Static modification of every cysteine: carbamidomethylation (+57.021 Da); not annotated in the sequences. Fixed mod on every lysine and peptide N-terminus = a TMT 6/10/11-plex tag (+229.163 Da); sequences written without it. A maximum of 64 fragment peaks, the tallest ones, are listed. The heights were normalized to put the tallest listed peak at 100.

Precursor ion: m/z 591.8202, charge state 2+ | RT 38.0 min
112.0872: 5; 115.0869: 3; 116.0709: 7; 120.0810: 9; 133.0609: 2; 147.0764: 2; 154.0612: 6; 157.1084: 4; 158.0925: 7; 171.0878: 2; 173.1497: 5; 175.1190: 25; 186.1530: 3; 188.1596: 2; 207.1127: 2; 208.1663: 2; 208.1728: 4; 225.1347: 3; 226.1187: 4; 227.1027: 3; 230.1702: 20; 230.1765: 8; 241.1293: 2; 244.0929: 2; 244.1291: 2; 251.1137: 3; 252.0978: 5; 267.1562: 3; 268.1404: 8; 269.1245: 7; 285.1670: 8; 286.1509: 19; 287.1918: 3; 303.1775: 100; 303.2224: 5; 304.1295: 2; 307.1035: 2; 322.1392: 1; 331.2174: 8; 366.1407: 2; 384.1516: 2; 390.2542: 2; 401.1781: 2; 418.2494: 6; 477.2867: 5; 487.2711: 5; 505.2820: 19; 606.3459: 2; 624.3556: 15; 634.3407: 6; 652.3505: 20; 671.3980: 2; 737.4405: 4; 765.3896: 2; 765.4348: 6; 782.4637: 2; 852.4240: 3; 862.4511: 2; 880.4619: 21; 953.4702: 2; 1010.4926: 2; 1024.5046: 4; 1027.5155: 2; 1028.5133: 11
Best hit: TSSFLDQR
Certainty: 99%
Lower-ranked matches: nothing close
PTMs: only the fixed ones
Elemental formula: C48[13C]4H84N13[15N]O17
Monoisotopic mass: 1181.6243 Da
Precursor error: +1.3 ppm
Matched intensity: 73%
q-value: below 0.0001
Organism: Homo sapiens
Order not fixed by the main ion series: none
What each peak is: y1 = 175.1190 | y2 = 303.1775 | y6 = 765.3896 | y7 = 852.4240 | b1 = 331.2174 | b2 = 418.2494 | b3 = 505.2820 | b4 = 652.3505 | b5 = 765.4348 | b6 = 880.4619 | y1-H2O = 157.1084 | y1-NH3 = 158.0925 | y2-H2O = 285.1670 | y2-NH3 = 286.1509 | y3-NH3 = 401.1781 | b3-H2O = 487.2711 | b4-H2O = 634.3407 | b6-H2O = 862.4511 | a1 = 303.2224 | a2 = 390.2542 | a3 = 477.2867 | a4 = 624.3556 | a5 = 737.4405 | int DQ = 244.0929 | int SSF-H2O = 304.1295 | int SSF = 322.1392 | immonium R-NH3 = 112.0872 | immonium F = 120.0810 | tag ion = 230.1702

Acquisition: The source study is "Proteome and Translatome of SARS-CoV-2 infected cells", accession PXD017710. Sampled organism(s): Homo sapiens. Sample details: run type: fraction series; material: cells; fraction: 4. The protein sample was treated with trypsin for digestion. Measured on Q Exactive HF (HCD).